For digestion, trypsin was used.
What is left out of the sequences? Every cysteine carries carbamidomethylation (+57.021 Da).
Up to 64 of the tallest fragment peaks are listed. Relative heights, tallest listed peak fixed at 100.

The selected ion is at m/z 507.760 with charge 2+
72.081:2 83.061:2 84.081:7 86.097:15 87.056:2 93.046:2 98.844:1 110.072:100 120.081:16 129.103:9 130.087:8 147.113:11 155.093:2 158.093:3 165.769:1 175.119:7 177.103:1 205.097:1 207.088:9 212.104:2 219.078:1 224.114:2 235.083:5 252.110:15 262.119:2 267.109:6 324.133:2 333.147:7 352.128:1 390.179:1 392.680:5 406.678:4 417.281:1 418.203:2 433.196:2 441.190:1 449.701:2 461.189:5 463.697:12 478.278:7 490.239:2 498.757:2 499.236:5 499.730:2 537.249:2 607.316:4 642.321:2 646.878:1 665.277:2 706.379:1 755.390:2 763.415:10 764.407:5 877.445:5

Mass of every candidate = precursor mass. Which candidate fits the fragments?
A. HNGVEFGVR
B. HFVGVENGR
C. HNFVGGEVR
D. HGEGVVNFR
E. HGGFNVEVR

A, which is HNGVEFGVR. A count of matched b and y ions gives 8 for A, 2 for B, 4 for C, 3 for D and 4 for E.

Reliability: 99%
Marked peaks:
72.081	V immonium
87.056	N immonium
110.072	H immonium
120.081	F immonium
158.093	y1-NH3
175.119	y1
177.103	int(FG-CO)
205.097	int(FG)
224.114	a2
235.083	b2-NH3
252.110	b2
478.278	y4
498.757	prec-H2O++
537.249	b5
607.316	y5
706.379	y6
763.415	y7
877.445	y8